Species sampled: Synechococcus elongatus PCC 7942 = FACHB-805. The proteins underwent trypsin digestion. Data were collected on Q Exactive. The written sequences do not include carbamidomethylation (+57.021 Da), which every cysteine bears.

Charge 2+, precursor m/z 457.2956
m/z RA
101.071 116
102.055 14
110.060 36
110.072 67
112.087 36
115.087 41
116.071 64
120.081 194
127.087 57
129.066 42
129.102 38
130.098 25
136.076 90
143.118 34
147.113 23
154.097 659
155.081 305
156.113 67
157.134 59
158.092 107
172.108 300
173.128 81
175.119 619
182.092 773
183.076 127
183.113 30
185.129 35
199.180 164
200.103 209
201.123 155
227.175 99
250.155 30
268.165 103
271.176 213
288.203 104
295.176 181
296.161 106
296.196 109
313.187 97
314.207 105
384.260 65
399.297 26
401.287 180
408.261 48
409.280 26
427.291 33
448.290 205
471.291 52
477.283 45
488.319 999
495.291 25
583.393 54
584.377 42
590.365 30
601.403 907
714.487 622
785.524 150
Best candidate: ALQIVTLR 0.95
Molecular formula: C41H76N12O11
Calculated mass: 912.5757 Da
Error: +1.1 ppm
Backbone bonds with an ion: 5 of 7
Observed mass: 912.577 Da
Order not fixed by the main ion series: A1-L2, V5-T6
Peak labels:
y4 488.319
y5 601.403
y1 175.119
y2-NH3 271.176
parent-H2O++ 448.290
b3-H2O 295.176
int VT 201.123
immonium Q 101.071
int IVT-H2O 296.196
y1-NH3 158.092
b3-NH3 296.161
int IVT 314.207
y2 288.203
b3 313.187
int VT-CO 173.128
a2 157.134
y5-H2O 583.393
y4-NH3 471.291
b4-H2O 408.261
y5-NH3 584.377
immonium R-NH3 112.087
b2 185.129
int IVTL 427.291
int VT-H2O 183.113